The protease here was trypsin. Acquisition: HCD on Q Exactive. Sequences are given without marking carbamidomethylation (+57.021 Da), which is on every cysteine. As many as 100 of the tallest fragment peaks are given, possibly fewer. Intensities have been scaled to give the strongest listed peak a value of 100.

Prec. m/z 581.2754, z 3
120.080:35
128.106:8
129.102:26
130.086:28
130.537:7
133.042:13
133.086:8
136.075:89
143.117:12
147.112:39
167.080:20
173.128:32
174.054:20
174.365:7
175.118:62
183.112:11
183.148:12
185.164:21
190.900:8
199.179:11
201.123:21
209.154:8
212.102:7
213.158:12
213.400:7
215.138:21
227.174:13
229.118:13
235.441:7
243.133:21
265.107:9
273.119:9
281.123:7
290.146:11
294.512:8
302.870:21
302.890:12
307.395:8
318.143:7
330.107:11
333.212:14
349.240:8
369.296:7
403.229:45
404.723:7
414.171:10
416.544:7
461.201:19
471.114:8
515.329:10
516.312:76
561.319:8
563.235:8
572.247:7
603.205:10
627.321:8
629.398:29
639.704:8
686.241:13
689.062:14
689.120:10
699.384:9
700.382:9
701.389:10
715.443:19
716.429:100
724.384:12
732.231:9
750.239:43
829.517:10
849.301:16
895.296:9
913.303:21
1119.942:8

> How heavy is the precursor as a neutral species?
Evaluating 3 × (m/z − 1.00728) gives 1740.804 Da.

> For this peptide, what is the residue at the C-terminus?
R = arginine.

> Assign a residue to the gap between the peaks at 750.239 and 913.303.
The separation is 163.064, consistent with tyrosine (Y) at residue mass 163.063.

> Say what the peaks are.
imm. C(cam)	133.042
imm. Y	136.075
y(1)+	175.118
y(2)-NH3+	273.119
y(2)+	290.146
y(3)+	403.229
y(4)+	516.312
PCTED internal	603.205
y(5)+	629.398
b(6)-CH4SO+	686.241
y(6)+	716.429
b(6)-H2O+	732.231
b(6)+	750.239
y(7)+	829.517
b(7)-H2O+	895.296
b(7)+	913.303

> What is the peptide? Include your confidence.
M[Oxidation]PCTEDYLSLILN[Deamidated]R
Confidence: 95%